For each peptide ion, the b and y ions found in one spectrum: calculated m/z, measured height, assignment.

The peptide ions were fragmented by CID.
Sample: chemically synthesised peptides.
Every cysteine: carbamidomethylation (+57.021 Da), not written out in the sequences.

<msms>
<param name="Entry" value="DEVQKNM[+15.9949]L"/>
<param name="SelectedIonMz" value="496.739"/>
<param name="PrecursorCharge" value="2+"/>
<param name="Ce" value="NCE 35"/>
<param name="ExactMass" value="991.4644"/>
<Mz>245.077 261.141 279.137 325.171 344.145 357.674 374.705 393.180 431.192 439.226 472.204 521.275 600.299 649.334 714.342 748.402 861.377 877.445</Mz>
<ab>80.5 1.5 7.2 2.0 53.4 5.4 68.9 12.2 95.2 17.2 22.6 54.9 6.2 100.0 14.5 64.3 11.7 0.3</ab>
<annotation>"b2" "y4 2+" "y2" "y5 2+" "b3" "b6 2+" "y6 2+" "y3" "b7 2+" "y7 2+" "b4" "y4" "b5" "y5" "b6" "y6" "b7" "y7"</annotation>
</msms>

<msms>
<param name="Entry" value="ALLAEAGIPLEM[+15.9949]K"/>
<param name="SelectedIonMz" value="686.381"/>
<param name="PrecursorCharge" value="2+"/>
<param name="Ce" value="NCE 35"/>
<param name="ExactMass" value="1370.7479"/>
<Mz>294.148 298.213 369.250 402.220 423.191 498.292 502.260 536.275 537.779 569.329 594.321 626.351 633.328 739.435 746.412 803.433 836.488 874.470 949.572 1003.513 1074.550 1078.614 1187.634 1225.650</Mz>
<ab>3.1 2.3 2.7 0.1 4.6 5.2 1.8 1.1 1.2 15.0 9.4 12.7 100.0 71.4 8.0 29.3 1.5 14.0 6.9 8.6 5.7 4.8 0.7 2.9</ab>
<annotation>"y2" "b3" "b4" "y7 2+" "y3" "b5" "y9 2+" "y4" "y10 2+" "b6" "y11 2+" "b7" "y5" "b8" "y6" "y7" "b9" "y8" "b10" "y9" "y10" "b11" "y11" "b12"</annotation>
</msms>

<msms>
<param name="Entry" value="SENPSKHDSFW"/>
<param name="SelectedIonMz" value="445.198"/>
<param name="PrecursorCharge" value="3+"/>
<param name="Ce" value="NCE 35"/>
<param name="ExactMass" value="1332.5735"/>
<Mz>205.097 217.082 322.156 331.125 346.145 352.166 410.193 428.178 439.198 448.199 491.715 502.235 515.210 559.257 565.249 623.778 643.305 691.283 780.363 819.378 895.390 906.410 982.422</Mz>
<ab>53.5 17.6 3.8 5.4 3.8 25.1 13.3 37.9 99.3 0.3 6.0 24.0 10.6 75.0 100.0 7.0 4.6 1.1 0.3 0.5 0.6 0.5 0.3</ab>
<annotation>"y1" "b2" "b6 2+" "b3" "y5 2+" "y2" "y6 2+" "b4" "y3" "b8 2+" "b9 2+" "y8 2+" "b5" "y9 2+" "b10 2+" "y10 2+" "b6" "y5" "b7" "y6" "b8" "y7" "b9"</annotation>
</msms>

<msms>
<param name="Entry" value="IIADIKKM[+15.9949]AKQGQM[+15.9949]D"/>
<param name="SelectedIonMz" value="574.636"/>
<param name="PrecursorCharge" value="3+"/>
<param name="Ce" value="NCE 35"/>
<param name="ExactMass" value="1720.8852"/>
<Mz>227.175 281.080 298.213 361.661 397.179 409.139 413.239 465.278 466.160 470.697 500.797 526.324 534.744 594.219 598.792 628.873 654.419 655.334 657.384 712.847 721.413 722.314 748.366 782.513 793.351 794.931 804.908 929.549 940.386 1068.481 1196.576</Mz>
<ab>4.8 0.6 0.5 0.1 0.1 0.2 0.7 0.2 0.4 0.8 0.3 1.3 1.2 0.5 1.4 0.5 0.1 7.4 0.4 7.4 3.3 1.1 100.0 0.4 0.4 0.6 8.1 0.3 0.2 0.3 0.1</ab>
<annotation>"b2" "y2" "b3" "y6 2+" "y7 2+" "y3" "b4" "b8 2+" "y4" "y8 2+" "b9 2+" "b5" "y9 2+" "y5" "y10 2+" "b11 2+" "b6" "y11 2+" "b12 2+" "y12 2+" "b13 2+" "y6" "y13 2+" "b7" "y7" "b14 2+" "y14 2+" "b8" "y8" "y9" "y10"</annotation>
</msms>

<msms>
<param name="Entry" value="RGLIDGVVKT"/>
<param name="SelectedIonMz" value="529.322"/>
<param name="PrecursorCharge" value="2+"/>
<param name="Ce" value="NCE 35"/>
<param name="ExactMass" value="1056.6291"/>
<Mz>214.130 248.160 306.677 327.214 347.229 356.211 366.219 405.745 440.298 446.297 451.271 469.793 503.319 555.325 612.346 618.346 711.415 731.430 810.483 844.514 901.535 938.578</Mz>
<ab>0.1 11.6 0.1 0.3 5.1 1.0 0.1 0.8 1.7 0.2 0.1 2.0 15.3 24.6 3.7 0.5 40.2 0.2 100.0 0.1 0.5 4.3</ab>
<annotation>"b2" "y2" "b6 2+" "b3" "y3" "b7 2+" "y7 2+" "b8 2+" "b4" "y4" "y9 2+" "b9 2+" "y5" "b5" "b6" "y6" "b7" "y7" "b8" "y8" "y9" "b9"</annotation>
</msms>

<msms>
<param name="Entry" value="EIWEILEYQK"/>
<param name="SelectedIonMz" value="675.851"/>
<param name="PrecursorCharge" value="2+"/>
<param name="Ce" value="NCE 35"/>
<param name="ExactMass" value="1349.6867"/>
<Mz>243.134 275.171 397.226 429.213 438.235 461.748 554.787 558.256 567.277 611.329 671.340 680.361 784.424 793.445 913.467 922.488 1076.530 1108.567 1204.589 1221.651</Mz>
<ab>6.0 5.5 0.1 12.1 46.5 0.3 41.4 20.2 100.0 2.2 0.2 20.8 40.5 46.2 23.4 27.1 9.7 39.7 10.9 0.3</ab>
<annotation>"b2" "y2" "y6 2+" "b3" "y3" "y7 2+" "y8 2+" "b4" "y4" "y9 2+" "b5" "y5" "b6" "y6" "b7" "y7" "b8" "y8" "b9" "y9"</annotation>
</msms>

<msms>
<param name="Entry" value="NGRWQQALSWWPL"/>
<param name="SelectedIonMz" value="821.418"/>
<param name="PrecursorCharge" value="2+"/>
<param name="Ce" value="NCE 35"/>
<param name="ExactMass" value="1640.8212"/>
<Mz>229.155 328.173 415.234 421.207 514.252 521.265 601.313 614.305 642.311 688.345 707.344 755.871 764.396 770.369 801.429 841.406 872.466 954.490 1000.525 1041.522 1128.584 1227.602 1314.663 1413.681 1470.764 1510.734 1527.786</Mz>
<ab>1.7 2.9 31.1 1.0 5.2 1.4 4.1 13.4 18.9 19.5 98.8 32.0 12.9 13.4 7.3 9.7 3.5 61.9 4.7 18.9 3.2 58.3 1.4 100.0 0.4 0.2 0.1</ab>
<annotation>"y2" "b3" "y3" "b7 2+" "b4" "b9 2+" "y4" "b10 2+" "b5" "y5" "b11 2+" "b12 2+" "y12 2+" "b6" "y6" "b7" "y7" "b8" "y8" "b9" "y9" "b10" "y10" "b11" "y11" "b12" "y12"</annotation>
</msms>